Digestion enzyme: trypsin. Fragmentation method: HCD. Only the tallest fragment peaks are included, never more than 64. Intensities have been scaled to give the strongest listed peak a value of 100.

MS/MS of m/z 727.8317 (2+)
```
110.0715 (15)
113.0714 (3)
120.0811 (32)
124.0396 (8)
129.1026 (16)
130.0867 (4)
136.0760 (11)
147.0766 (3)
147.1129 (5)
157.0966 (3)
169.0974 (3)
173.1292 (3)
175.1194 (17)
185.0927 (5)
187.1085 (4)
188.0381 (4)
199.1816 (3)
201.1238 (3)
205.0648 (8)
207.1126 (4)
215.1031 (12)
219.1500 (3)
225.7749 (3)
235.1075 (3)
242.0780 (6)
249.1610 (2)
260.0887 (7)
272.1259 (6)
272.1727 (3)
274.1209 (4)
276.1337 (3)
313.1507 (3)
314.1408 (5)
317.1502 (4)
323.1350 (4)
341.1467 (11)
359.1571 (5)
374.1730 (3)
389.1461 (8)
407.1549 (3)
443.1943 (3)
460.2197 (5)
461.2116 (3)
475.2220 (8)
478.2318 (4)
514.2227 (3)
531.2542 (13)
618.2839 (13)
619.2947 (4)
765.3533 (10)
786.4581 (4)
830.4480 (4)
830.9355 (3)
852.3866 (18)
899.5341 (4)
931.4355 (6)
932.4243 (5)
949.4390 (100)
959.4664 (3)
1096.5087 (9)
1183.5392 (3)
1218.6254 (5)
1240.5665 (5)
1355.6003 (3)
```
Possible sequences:
* VDGSFPSFSPSGDR | confident, 99%
PTMs: none
Chemical formula: C63H91N17O23
Calculated mass: 1453.6474 Da
Precursor error: +1.0 ppm
Explained intensity: 64%
Backbone bonds with an ion: 10 of 13
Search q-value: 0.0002
Peak annotations:
mz,ion
175.1194,y1
531.2542,y5
618.2839,y6
765.3533,y7
852.3866,y8
949.4390,y9
475.2220,y9^2
1096.5087,y10
1183.5392,y11
1240.5665,y12
1355.6003,y13
215.1031,b2
272.1259,b3
359.1571,b4
514.2227,y5-NH3
374.1730,y7-H2O^2
931.4355,y9-H2O
341.1467,b4-H2O
187.1085,a2
157.0966,int(PS-CO)
185.0927,int(PS)
207.1126,int(SF-CO)
235.1075,int(SF)
242.0780,int(DGS-H2O)
260.0887,int(DGS)
407.1549,int(DGSF)
120.0811,imm. F